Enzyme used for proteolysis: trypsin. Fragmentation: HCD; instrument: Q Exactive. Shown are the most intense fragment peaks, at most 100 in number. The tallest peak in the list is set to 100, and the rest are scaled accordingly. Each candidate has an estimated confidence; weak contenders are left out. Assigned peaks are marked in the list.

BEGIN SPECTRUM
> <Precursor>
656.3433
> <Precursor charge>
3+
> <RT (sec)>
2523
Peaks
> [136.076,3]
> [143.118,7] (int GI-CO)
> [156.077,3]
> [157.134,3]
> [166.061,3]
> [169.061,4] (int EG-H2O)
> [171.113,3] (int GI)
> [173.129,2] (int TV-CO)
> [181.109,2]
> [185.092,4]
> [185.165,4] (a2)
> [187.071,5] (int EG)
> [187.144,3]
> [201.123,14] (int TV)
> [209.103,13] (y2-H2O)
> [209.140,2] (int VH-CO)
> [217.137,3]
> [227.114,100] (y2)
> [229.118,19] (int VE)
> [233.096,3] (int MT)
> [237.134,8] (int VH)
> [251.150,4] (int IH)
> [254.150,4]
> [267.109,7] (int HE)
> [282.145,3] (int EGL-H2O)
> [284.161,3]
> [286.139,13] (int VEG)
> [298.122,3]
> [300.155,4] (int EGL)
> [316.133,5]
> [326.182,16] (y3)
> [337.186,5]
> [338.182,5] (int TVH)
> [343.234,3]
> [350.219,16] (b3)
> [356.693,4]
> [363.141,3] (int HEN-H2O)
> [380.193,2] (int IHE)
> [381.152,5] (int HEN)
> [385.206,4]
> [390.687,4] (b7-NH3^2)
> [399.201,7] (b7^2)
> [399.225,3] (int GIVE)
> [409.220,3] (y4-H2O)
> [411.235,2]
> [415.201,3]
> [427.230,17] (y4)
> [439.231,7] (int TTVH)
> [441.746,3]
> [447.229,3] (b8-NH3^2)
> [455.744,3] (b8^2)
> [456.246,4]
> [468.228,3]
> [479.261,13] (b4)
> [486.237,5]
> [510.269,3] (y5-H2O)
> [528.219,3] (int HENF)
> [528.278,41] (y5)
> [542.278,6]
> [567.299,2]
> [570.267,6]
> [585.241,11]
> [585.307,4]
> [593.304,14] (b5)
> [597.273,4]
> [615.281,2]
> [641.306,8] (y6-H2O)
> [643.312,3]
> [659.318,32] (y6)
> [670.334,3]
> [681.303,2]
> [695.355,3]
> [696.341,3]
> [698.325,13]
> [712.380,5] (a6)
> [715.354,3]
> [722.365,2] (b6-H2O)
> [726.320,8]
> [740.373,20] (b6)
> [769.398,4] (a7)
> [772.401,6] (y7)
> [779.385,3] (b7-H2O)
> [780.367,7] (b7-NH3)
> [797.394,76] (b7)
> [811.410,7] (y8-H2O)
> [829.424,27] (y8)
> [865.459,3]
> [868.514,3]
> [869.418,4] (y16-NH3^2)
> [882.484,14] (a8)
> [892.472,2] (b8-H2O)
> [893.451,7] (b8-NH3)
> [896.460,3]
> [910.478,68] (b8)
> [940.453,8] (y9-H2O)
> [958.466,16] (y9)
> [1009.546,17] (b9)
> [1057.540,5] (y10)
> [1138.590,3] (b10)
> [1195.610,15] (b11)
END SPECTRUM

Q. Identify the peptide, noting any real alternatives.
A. VIHENFGIVEGLMTTVHA
Reliability: confident, 99%

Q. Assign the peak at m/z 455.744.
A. The peak at m/z 455.744 belongs to b8^2, i.e. the first 8 residues (VIHENFGI), charge 2+.

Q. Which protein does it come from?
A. Glyceraldehyde-3-phosphate dehydrogenase (Cthe_0137, A3DBP9, Acetivibrio thermocellus), residues 162 to 179.

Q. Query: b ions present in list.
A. b3, b4, b5, b6, b7, b8, b9, b10 and b11.